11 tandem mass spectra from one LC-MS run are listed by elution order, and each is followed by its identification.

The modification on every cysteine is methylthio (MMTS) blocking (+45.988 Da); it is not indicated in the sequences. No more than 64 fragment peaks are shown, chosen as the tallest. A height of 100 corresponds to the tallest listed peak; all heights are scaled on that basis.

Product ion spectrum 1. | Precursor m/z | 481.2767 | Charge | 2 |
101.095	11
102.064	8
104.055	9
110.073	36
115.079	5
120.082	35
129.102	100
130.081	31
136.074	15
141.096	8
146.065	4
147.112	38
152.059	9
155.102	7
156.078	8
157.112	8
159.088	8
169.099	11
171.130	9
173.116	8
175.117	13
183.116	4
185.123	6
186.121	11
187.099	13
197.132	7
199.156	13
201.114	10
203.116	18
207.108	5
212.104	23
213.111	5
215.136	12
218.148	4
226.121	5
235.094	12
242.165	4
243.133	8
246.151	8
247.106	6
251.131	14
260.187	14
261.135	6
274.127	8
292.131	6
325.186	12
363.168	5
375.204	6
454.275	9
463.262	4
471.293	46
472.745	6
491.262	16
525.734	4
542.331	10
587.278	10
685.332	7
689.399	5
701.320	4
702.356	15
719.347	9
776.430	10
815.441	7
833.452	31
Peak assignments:
147.112  y1 +K
471.293  y4 +PNL
542.331  y5 +A
689.399  y6 +F
776.430  y7 +S
833.452  y8 +G
491.262  b5
702.356  b7 +PN
815.441  b8 +L
129.102  y1-H2O
169.099  b2-NH3
685.332  b7-NH3
292.131  GSF internal
325.186  PNL internal
363.168  GSFA internal
120.082  imm F
ID: KGSFAPNLK
How sure: secure

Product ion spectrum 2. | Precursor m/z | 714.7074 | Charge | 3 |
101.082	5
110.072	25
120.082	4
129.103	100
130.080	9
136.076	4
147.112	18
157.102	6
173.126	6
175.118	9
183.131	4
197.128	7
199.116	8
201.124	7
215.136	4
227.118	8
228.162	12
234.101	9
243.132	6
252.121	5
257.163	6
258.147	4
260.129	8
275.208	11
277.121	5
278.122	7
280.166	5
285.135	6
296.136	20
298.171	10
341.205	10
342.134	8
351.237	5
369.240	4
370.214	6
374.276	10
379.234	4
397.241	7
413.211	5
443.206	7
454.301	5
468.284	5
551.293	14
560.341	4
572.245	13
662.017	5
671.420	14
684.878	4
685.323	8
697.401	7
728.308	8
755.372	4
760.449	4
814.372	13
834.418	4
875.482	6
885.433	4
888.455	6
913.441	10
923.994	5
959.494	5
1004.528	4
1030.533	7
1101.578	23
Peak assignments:
147.112  y1 +K
275.208  y2 +K
374.276  y3 +V
560.341  y5 +AD
760.449  y7 +TV
875.482  y8 +D
1004.528  y9 +E
1101.578  y10 +P
551.293  y10 2+
923.994  y16 2+
662.017  y17 3+ +H
296.136  b3 +GTH
443.206  b4 +F
572.245  b5 +E
814.372  b7 +IE
913.441  b8 +V
129.103  y1-H2O
278.122  b3-H2O
110.072  imm H
120.082  imm F
ID: GTHFEIEVKPEDTVADVKK
How sure: secure

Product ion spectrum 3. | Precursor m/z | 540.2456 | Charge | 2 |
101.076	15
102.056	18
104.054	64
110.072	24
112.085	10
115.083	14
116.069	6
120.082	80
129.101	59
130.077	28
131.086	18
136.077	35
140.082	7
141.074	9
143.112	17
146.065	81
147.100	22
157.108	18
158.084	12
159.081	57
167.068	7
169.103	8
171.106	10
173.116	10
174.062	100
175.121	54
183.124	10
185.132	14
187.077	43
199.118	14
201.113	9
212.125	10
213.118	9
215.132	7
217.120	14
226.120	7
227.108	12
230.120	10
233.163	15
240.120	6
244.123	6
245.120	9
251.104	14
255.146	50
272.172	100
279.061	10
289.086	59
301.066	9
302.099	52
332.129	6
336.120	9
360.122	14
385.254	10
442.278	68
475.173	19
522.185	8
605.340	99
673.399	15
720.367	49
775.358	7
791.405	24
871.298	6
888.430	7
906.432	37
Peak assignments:
175.121  y1 +R
272.172  y2 +P
385.254  y3 +I
442.278  y4 +G
605.340  y5 +Y
720.367  y6 +D
791.405  y7 +A
906.432  y8 +D
289.086  b2 +[Acetyl]-MD
360.122  b3 +A
157.108  y1-H2O
255.146  y2-NH3
888.430  y8-H2O
146.065  a1
332.129  a3
302.099  DAD internal
336.120  DYG internal
104.054  imm M
136.077  imm Y
ID: [Acetyl]-MDADYGIPR
How sure: secure

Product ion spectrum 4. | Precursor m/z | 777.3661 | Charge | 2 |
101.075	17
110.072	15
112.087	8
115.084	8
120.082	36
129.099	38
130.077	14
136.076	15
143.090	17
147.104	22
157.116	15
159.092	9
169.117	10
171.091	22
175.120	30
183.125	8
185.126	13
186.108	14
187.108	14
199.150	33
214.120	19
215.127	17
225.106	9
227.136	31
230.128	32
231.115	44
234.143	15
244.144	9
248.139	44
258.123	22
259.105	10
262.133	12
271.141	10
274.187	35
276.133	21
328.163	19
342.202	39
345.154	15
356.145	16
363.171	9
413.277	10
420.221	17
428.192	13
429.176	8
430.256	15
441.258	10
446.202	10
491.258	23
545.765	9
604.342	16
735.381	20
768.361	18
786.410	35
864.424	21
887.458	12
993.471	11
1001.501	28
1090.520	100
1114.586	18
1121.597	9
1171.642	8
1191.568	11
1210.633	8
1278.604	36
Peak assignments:
175.120  y1 +R
420.221  y4 +GTS
491.258  y5 +A
604.342  y6 +L
735.381  y7 +M
864.424  y8 +E
993.471  y9 +E
1090.520  y10 +P
545.765  y10 2+
1191.568  y11 +T
1278.604  y12 +S
276.133  b2 +QF
363.171  b3 +S
244.144  y2-H2O
258.123  b2-H2O
259.105  b2-NH3
345.154  b3-H2O
446.202  b4-H2O
248.139  a2
768.361  parent-H2O 2+
356.145  PEE internal
112.087  imm R-NH3
120.082  imm F
ID: QFSTPEEMLAGTSR
How sure: secure

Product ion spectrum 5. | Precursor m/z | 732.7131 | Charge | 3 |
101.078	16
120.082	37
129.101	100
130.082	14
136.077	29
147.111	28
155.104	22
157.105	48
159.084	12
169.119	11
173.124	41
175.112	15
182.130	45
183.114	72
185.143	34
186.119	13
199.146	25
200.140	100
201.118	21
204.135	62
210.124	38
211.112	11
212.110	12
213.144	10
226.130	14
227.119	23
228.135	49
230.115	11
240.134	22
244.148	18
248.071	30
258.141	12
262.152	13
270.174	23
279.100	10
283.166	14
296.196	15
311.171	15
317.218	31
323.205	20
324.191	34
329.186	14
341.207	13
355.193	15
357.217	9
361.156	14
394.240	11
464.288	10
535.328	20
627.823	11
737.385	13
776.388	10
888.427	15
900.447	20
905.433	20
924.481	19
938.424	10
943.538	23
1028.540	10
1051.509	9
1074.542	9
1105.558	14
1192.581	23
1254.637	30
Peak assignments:
147.111  y1 +K
204.135  y2 +G
317.218  y3 +L
464.288  y4 +F
535.328  y5 +A
737.385  y7 +SD
900.447  y8 +Y
1028.540  y9 +K
1254.637  y11 +PE
627.823  y11 2+
228.135  b2 +QV
129.101  y1-H2O
210.124  b2-H2O
323.205  b3-H2O
324.191  b3-NH3
394.240  b4-H2O
924.481  b10-H2O
200.140  a2
230.115  AGT internal
120.082  imm F
136.077  imm Y
ID: QVIAGTVASDPEKYSDAFLGK
How sure: secure

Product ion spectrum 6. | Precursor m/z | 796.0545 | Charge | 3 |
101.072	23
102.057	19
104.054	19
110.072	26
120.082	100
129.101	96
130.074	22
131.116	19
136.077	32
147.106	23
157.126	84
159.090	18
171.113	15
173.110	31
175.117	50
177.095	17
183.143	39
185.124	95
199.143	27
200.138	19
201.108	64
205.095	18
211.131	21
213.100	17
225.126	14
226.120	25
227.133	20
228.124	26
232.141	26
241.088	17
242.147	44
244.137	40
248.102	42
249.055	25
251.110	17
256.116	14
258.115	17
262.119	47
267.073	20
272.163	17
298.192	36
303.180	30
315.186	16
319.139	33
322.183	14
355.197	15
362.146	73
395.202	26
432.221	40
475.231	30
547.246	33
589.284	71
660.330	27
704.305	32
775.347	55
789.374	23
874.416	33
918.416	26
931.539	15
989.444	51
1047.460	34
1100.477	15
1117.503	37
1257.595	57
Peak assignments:
175.117  y1 +R
303.180  y2 +Q
432.221  y3 +E
547.246  y4 +D
660.330  y5 +I
789.374  y6 +E
918.416  y7 +E
1047.460  y8 +E
1257.595  y10 +PI
101.072  imm Q
104.054  imm M
ID: ALLQEEADKMPIEEEIDEQR
How sure: probable

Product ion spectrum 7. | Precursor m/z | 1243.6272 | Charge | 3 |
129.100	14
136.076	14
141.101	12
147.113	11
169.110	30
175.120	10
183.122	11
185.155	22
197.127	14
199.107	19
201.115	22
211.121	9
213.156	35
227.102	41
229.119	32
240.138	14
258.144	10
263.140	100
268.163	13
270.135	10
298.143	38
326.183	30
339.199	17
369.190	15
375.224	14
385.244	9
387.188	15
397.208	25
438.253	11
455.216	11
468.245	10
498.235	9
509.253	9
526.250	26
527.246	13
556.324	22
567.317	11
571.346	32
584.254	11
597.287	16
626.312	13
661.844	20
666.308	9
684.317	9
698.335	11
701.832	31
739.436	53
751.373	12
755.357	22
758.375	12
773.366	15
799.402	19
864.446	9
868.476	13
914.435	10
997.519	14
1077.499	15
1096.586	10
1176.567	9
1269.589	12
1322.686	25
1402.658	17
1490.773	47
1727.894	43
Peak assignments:
147.113  y1 +K
375.224  y3 +VE
571.346  y5 +PV
739.436  y7 +PA
868.476  y8 +E
997.519  y9 +E
1096.586  y10 +V
1322.686  y12 +PE
661.844  y12 2+
1490.773  y14 +PA
258.144  b3 +ASV
387.188  b4 +E
773.366  b8
240.138  b3-H2O
468.245  b5-H2O
597.287  b6-H2O
684.317  b7-H2O
755.357  b8-H2O
268.163  APV internal
397.208  PAEV internal
455.216  PEVE internal
526.250  PAEVE internal
567.317  PVAAVE internal
584.254  PEVEE internal
ID: ASVEVESAPVAAVETTPAEVEATPAPEVEEPAPVVEK
How sure: probable

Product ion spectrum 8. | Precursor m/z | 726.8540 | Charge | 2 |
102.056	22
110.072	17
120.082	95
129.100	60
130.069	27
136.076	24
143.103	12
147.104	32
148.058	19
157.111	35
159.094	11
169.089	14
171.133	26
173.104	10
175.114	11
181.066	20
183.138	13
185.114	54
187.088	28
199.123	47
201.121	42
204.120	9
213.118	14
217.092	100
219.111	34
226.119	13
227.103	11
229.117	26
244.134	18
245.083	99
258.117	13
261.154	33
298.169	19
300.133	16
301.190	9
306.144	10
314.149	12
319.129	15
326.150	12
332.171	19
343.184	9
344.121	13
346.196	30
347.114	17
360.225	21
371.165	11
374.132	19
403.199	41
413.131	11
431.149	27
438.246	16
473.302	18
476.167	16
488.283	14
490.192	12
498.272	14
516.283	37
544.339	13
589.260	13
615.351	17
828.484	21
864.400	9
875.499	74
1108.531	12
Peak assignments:
261.154  y2 +NK
360.225  y3 +V
473.302  y4 +L
544.339  y5 +A
875.499  y8 +PSF
438.246  y8 2+
431.149  b4
129.100  y1-H2O
244.134  y2-NH3
413.131  b4-H2O
306.144  SFA internal
120.082  imm F
ID: DEEGFPSFALVNK
How sure: secure

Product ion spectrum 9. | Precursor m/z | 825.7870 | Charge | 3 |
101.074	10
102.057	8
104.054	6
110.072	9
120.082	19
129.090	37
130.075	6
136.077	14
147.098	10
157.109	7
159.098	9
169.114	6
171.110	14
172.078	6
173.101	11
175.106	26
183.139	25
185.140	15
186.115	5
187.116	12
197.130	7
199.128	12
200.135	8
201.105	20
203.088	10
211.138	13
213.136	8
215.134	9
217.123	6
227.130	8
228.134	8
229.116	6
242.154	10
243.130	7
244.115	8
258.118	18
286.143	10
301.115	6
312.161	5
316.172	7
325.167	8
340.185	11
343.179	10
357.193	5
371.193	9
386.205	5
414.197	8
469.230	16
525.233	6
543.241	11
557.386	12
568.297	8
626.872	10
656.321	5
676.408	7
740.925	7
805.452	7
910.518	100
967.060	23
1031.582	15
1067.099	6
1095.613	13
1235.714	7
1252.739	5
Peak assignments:
557.386  y4
1252.739  y10
626.872  y10 2+
676.408  y11 2+ +V
740.925  y12 2+ +E
805.452  y13 2+ +E
910.518  y15 2+ +PI
967.060  y16 2+ +L
1031.582  y17 2+ +E
1067.099  y18 2+ +A
1095.613  y19 2+ +G
286.143  b3 +GDL
414.197  b5 +GA
543.241  b6 +E
656.321  b7 +L
157.109  y1-H2O
1235.714  y10-NH3
525.233  b6-H2O
386.205  a5
340.185  ELP internal
371.193  LQE internal
469.230  PIEE internal
568.297  PIEEV internal
ID: GDLGAELPIEEVPLLQEDIIRR
How sure: probable

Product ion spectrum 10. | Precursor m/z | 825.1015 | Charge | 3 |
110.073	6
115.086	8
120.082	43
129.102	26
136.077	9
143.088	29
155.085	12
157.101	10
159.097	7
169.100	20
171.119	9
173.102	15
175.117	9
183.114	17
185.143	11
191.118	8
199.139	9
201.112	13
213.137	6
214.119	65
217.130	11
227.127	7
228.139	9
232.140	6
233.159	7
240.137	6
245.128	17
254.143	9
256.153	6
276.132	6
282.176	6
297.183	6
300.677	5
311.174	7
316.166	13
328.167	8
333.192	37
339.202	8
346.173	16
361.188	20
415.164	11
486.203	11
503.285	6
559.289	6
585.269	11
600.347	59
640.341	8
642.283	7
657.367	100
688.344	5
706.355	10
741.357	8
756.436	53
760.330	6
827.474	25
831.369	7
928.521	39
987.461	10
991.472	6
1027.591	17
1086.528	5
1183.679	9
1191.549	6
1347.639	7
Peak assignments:
175.117  y1 +R
232.140  y2 +G
333.192  y3 +T
600.347  y6 +PGL
300.677  y6 2+
657.367  y7 +G
756.436  y8 +V
827.474  y9 +A
928.521  y10 +T
1027.591  y11 +V
1183.679  y13 +GV
214.119  b3 +AAA
361.188  b4 +F
706.355  b7 +PFT
991.472  b10 +PGM
1191.549  b12 +EA
1347.639  b14 +VG
640.341  y7-NH3
688.344  b7-H2O
115.086  a2
245.128  FP internal
311.174  VGPG internal
316.166  AFP internal
328.167  PFT-H2O internal
346.173  PFT internal
415.164  PGME internal
486.203  PGMEA internal
585.269  PGMEAV internal
120.082  imm F
ID: AAAFPFTPGMEAVGVVTAVGPGLTGR
How sure: secure

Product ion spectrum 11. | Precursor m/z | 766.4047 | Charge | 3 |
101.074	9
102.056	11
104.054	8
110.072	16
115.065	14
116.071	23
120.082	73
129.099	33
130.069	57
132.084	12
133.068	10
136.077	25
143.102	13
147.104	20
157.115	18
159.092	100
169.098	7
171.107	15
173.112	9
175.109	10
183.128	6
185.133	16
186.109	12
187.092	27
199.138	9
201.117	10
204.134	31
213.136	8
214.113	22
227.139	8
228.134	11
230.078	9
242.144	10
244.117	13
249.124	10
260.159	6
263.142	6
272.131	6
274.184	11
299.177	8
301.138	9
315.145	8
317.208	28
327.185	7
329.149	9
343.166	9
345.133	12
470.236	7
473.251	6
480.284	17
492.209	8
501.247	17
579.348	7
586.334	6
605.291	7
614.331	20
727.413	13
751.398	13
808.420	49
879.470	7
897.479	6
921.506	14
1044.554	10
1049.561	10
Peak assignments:
204.134  y2 +GK
480.284  y4 +YL
579.348  y5 +V
751.398  y7 +GD
808.420  y8 +G
921.506  y9 +L
1049.561  y11 +GA
501.247  b4
614.331  b5 +I
727.413  b6 +I
897.479  b8-H2O
1044.554  b9-H2O
473.251  a4
586.334  a5
228.134  LGG internal
230.078  GGD internal
249.124  TF internal
315.145  WGA internal
110.072  imm H
120.082  imm F
136.077  imm Y
159.092  imm W
ID: LSYHIISTFWGALGGDVYLGK
How sure: secure

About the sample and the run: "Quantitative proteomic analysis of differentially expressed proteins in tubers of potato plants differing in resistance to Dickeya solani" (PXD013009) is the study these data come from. Organism: Solanum tuberosum. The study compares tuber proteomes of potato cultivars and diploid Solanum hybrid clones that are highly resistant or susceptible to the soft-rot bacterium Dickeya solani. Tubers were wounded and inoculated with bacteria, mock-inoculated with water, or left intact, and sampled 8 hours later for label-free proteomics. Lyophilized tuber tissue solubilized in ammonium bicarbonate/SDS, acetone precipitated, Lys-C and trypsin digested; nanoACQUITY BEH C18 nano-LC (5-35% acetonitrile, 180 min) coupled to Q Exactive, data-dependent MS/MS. Experimental condition: material: tuber tissue. The proteins underwent trypsin digestion. MS/MS acquired on Q Exactive.